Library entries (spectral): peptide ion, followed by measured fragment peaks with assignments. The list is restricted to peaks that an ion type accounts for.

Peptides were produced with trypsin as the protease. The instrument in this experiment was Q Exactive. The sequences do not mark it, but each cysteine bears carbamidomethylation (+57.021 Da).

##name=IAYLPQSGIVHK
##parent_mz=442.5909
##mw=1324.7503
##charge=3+
129.102 <368> [y1-18];
130.086 <101> [y1-17];
136.076 <356> [Imm-Y];
147.113 <114> [y1];
157.134 <173> [a2];
185.128 <82> [b2];
266.161 <89> [y2-18];
284.172 <122> [y2];
348.192 <143> [b3];
483.258 <45> [int. PQSGI];
640.380 <219> [y6];
751.411 <57> [y7-17];
768.438 <50> [y7];
847.476 <163> [y8-18];
865.491 <999> [y8]
//
Reliability: 0.99

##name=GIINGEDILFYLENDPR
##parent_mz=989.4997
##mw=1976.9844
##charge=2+
136.076 <48> [Imm-Y];
143.118 <53> [a2];
171.112 <35> [b2];
175.119 <126> [y1];
272.171 <999> [y2];
455.260 <63> [b5];
743.366 <120> [y6];
906.431 <122> [y7];
1053.500 <290> [y8];
1166.582 <139> [y9];
1394.688 <107> [y11]
//
Reliability: 0.99